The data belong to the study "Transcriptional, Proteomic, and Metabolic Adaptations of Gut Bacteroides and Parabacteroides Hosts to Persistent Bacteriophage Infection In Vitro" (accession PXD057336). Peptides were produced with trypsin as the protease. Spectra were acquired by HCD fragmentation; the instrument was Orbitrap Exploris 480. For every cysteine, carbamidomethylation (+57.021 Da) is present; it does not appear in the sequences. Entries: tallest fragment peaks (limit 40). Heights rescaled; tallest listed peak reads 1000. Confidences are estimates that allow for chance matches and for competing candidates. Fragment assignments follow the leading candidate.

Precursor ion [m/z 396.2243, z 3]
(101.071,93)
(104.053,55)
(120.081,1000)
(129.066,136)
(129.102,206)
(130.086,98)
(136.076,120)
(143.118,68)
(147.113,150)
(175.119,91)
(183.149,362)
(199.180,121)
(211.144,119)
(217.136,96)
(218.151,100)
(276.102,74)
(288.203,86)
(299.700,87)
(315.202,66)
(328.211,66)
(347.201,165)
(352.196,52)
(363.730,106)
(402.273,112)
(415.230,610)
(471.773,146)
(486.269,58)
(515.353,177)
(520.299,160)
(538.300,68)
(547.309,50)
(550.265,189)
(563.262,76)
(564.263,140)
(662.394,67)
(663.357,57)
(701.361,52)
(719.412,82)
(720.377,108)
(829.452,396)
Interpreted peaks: 120.08 immonium F | 415.23 y7(2+) | 829.45 y7 | 183.15 internal PL-CO | 129.10 y1-H2O | 347.20 y9(3+) | 520.30 y9(2+) | 147.11 y1 | 471.77 y8(2+) | 211.14 internal PL | 130.09 y1-NH3 | 217.14 a2 | 101.07 immonium Q
Shortlist:
* FPLPVRDQSK [0.90]
Molecular formula: C54H87N15O15 | Precursor error: +0.4 ppm | Matched intensity: 59% | Backbone bonds with an ion: 4 of 9 | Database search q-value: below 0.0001 | Neutral mass: 1185.651 Da | Stretches of unproven order: P4-S9
Probably co-isolated: AGM[Oxidation]IALAK, charge 2, m/z 395.73; its peaks: 129.07 b2 | 218.15 y2 | 276.10 b3 | 402.27 y4 | 515.35 y5 | 662.39 y6 | 719.41 y7